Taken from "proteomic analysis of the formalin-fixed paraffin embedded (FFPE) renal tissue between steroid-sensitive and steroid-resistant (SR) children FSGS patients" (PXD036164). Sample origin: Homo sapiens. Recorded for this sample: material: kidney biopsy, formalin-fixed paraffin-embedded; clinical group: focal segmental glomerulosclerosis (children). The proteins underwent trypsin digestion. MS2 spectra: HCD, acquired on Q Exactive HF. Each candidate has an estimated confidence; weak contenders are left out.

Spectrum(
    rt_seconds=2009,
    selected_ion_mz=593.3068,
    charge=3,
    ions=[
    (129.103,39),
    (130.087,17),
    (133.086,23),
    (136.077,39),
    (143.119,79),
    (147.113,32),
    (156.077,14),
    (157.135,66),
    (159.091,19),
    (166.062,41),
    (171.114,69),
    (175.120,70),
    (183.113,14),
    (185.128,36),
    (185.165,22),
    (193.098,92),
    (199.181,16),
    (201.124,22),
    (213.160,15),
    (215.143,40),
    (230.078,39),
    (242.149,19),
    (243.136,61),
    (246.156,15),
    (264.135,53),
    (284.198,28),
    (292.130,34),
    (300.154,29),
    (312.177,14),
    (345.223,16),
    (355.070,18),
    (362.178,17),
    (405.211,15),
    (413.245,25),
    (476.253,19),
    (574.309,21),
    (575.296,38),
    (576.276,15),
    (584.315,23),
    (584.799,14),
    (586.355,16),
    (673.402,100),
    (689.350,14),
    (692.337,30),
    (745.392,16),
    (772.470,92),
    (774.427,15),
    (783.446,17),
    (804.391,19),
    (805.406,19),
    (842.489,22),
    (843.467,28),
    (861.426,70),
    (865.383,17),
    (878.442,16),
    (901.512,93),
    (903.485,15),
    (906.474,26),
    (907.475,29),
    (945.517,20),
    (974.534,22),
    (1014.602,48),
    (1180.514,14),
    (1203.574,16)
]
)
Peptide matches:
#1 (cam)-YAIAVNDLGTEYVHR, probability 70%
#2 anything else, probability 30%
Neutral mass: 1776.899 Da
Fragment annotation:
- 136.077: imm Y
- 175.120: y1
- 193.098: a1
- 264.135: a2
- 284.198: int. IAV
- 292.130: b2
- 312.177: y2
- 405.211: b3
- 476.253: b4
- 574.309: y4
- 689.350: b6
- 804.391: b7
- 861.426: y7
- 1203.574: y10